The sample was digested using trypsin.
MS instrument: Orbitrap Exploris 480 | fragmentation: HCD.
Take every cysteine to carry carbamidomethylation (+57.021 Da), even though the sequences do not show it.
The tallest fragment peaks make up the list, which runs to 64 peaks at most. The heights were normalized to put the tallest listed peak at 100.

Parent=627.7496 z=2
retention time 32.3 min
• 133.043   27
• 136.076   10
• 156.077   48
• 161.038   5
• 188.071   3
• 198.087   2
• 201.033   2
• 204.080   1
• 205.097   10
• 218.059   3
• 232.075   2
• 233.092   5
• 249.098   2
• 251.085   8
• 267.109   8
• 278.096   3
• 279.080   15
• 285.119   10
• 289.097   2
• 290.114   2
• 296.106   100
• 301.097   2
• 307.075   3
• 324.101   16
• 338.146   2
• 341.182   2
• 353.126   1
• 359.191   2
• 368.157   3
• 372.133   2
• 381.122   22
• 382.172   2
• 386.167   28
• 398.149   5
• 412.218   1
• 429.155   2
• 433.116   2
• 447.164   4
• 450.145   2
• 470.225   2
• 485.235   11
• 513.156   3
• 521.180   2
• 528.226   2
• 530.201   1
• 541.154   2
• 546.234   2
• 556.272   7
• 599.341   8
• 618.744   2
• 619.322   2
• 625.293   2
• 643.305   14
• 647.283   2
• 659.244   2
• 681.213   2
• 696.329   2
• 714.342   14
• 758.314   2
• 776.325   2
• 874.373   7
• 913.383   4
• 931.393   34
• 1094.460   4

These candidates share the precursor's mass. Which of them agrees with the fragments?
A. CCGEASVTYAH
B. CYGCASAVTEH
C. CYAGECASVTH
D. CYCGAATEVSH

B: CYGCASAVTEH. Matches among the b and y ions: 2 for A, 13 for B, 4 for C and 7 for D.

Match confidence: 99%
Annotation:
156.077	y1+
285.119	y2+
386.167	y3+
485.235	y4+
556.272	y5+
643.305	y6+
714.342	y7+
874.373	y8+
931.393	y9+
1094.460	y10+
324.101	b2+
381.122	b3+
541.154	b4+
267.109	y2-H2O+
368.157	y3-H2O+
625.293	y6-H2O+
696.329	y7-H2O+
913.383	y9-H2O+
681.213	b6-H2O+
133.043	a1+
296.106	a2+
353.126	a3+
513.156	a4+
618.744	precursor-H2O++
204.080	CA-CO internal
218.059	GC internal
232.075	CA internal
289.097	GCA internal
359.191	SAVT internal
136.076	imm(Y)